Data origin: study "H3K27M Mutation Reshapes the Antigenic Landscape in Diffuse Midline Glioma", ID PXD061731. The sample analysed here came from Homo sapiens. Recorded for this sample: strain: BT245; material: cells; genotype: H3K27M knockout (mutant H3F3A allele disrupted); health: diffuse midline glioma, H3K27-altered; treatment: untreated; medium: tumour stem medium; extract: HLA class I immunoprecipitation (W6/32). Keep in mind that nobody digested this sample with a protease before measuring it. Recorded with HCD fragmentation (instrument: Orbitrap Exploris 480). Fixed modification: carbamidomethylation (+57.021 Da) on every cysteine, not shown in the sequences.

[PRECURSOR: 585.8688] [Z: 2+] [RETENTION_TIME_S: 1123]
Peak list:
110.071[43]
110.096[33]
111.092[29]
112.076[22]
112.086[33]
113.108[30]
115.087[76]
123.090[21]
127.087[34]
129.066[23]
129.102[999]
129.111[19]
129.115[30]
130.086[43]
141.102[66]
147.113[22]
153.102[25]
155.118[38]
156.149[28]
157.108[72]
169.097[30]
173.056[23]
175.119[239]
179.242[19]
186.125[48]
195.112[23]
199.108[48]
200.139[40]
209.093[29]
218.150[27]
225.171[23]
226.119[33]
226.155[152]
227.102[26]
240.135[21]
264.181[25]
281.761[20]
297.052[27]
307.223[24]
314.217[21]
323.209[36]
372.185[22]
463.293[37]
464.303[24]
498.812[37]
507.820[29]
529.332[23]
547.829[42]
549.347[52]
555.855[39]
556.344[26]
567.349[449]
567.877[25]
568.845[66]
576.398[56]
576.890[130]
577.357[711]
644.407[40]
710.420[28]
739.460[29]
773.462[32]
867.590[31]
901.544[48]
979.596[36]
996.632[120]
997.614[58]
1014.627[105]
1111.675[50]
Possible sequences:
#1 RIKEVLKER | 0.75
#2 RIEKREVLK | 0.25
The evidence is split between these peptides.
Observed mass: 1169.723 Da
Matched peaks, assuming the first: 112.086 [immonium R-NH3]; 129.115 [a1]; 157.108 [y1-H2O]; 175.119 [y1]; 498.812 [b8^2]; 507.820 [y8^2]; 577.357 [prec-NH3^2]; 644.407 [y5]; 773.462 [y6]; 867.590 [b7]; 901.544 [y7]; 979.596 [b8-NH3]; 996.632 [b8]; 997.614 [y8-NH3]; 1014.627 [y8]